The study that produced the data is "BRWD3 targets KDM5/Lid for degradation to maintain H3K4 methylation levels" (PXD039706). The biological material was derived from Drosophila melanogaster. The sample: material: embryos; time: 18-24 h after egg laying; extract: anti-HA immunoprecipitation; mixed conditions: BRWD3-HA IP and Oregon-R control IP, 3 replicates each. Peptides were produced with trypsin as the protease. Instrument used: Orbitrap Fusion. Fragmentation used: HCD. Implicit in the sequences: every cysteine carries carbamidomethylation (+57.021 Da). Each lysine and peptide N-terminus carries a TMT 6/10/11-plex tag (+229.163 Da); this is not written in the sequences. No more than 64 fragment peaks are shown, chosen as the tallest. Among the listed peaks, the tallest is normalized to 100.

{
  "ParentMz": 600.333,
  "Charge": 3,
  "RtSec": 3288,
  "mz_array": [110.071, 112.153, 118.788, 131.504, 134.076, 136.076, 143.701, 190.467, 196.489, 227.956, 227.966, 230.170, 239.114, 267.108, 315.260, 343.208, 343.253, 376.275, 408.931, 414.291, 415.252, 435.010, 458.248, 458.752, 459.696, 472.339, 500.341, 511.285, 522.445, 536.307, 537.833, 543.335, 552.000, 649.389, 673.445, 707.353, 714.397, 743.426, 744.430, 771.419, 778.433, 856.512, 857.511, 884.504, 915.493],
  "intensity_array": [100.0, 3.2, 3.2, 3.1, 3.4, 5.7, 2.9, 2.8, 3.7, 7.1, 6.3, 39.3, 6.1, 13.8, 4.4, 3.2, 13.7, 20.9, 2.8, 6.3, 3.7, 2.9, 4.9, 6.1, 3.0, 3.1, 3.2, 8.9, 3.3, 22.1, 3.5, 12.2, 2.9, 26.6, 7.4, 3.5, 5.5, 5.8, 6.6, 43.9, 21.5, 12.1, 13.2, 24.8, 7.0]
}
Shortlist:
#1 IAENGGIHELCK (0.99)
Chemical formula: C72[13C]8H133N19[15N]2O23S; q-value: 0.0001
Fragment assignments:
y1 +K	376.275
y2 +C	536.307
y3 +L	649.389
y4 +E	778.433
y5 +H	915.493
y5 2+	458.248
b1 +I	343.253
b2 +A	414.291
b3 +E	543.335
b5 +NG	714.397
b6 +G	771.419
b7 +I	884.504
b8 2+ +H	511.285
a1	315.260
a6	743.426
a7	856.512
internal HE-CO	239.114
internal HE	267.108
H immonium	110.071
cleaved tag	230.170
a7 13C	857.511